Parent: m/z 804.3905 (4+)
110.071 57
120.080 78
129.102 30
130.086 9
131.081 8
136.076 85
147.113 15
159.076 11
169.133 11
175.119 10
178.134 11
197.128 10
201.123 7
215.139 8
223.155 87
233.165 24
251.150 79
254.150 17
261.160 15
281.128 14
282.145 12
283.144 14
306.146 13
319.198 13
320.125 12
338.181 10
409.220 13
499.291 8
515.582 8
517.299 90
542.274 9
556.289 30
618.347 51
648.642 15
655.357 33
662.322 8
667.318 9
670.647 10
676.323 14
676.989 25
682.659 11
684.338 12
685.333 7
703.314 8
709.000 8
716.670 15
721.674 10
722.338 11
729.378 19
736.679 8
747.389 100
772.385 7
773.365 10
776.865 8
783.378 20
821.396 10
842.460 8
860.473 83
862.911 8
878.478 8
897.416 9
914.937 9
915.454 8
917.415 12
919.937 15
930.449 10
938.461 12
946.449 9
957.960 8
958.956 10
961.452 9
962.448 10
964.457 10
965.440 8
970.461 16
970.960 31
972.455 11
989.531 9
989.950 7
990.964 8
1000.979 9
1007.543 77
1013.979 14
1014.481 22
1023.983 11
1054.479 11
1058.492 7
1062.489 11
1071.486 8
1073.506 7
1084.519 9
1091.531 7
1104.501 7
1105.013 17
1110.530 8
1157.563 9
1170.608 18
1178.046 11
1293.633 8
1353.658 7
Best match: HISAFVM[+15.9949]DGKTHFGLGNDTYFIETPTTAK
Confidence in the match: very high, 99%
Molecular formula: C145H216N36O45S
Monoisotopic mass: 3213.5441 Da
Precursor error: -3.5 ppm
Intensity explained: 65%
Bonds covered: 17 of 28
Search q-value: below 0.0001
Observed mass: 3213.533 Da
Order not shown by the fragments: H1-I2, M7-D8, G9-G14, L15-N17, P25-T26, T27-A28
Peak annotations: 147.113 (y(1)), 319.198 (y(3)), 517.299 (y(5)), 618.347 (y(6)), 747.389 (y(7)), 860.473 (y(8)), 1007.543 (y(9)), 1170.608 (y(10)), 251.150 (b(2)), 338.181 (b(3)), 409.220 (b(4)), 556.289 (b(5)), 655.357 (b(6)), 917.415 (b(8)), 515.582 (b(14)+++), 914.937 (b(17)++), 972.455 (b(18)++), 648.642 (b(18)+++), 736.679 (b(20)+++), 1178.046 (b(21)++), 129.102 (y(1)-H2O), 130.086 (y(1)-NH3), 201.123 (y(2)-NH3), 499.291 (y(5)-H2O), 729.378 (y(7)-H2O), 842.460 (y(8)-H2O), 989.531 (y(9)-H2O), 685.333 (y(12)-NH3++), 1084.519 (b(10)-H2O), 1013.979 (b(19)-H2O++), 223.155 (a(2)), 131.081 (int SA-CO), 159.076 (int SA), 233.165 (int FI-CO), 261.160 (int FI), 306.146 (int SAF), 110.071 (Imm-H), 120.080 (Imm-F), 136.076 (Imm-Y), 1014.481 (b(19)-H2O++ 13C)

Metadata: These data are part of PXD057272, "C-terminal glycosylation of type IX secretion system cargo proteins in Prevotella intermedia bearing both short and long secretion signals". The sample under study is from Prevotella intermedia ATCC 25611 = DSM 20706. Sample details: strain: ATCC 25611; medium: brain-heart infusion and tryptic soy broth with hemin, vitamin K and cysteine; time: 24 h growth. Protein cleavage by trypsin. Run on Orbitrap Fusion Lumos.